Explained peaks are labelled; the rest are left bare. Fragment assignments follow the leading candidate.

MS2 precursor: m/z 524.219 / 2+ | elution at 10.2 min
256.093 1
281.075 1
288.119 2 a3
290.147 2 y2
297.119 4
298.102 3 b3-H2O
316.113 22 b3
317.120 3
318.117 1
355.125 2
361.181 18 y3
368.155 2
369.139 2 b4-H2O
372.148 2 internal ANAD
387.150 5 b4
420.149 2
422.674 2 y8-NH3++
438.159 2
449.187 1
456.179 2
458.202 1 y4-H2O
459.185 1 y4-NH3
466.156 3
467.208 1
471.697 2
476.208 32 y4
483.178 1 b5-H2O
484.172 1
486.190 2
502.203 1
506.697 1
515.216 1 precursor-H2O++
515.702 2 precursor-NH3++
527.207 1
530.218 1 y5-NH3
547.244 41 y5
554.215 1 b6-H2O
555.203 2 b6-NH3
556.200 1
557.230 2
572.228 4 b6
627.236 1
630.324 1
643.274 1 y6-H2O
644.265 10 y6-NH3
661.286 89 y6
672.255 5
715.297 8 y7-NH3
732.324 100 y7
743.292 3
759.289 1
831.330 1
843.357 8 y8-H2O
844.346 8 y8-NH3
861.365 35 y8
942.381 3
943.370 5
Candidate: DAEANADADR [secure]
Chemical formula: C39H62N14O20 | Calculated mass: 1046.4265 Da | Explained intensity: 87% | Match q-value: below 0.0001 | Source protein: Chaperone protein DnaK (dnaK, A0AAC9CWC2) | Residues: 512-521 | Neutral mass: 1046.423 Da

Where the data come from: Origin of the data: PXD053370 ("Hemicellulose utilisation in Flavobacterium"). The sample was taken from Flavobacterium sp. F52. The sample: strain: DSM2064 (UW101); material: whole cells; medium: minimal A medium with glucose. Digestion protease: trypsin. Acquisition was done on Orbitrap Fusion.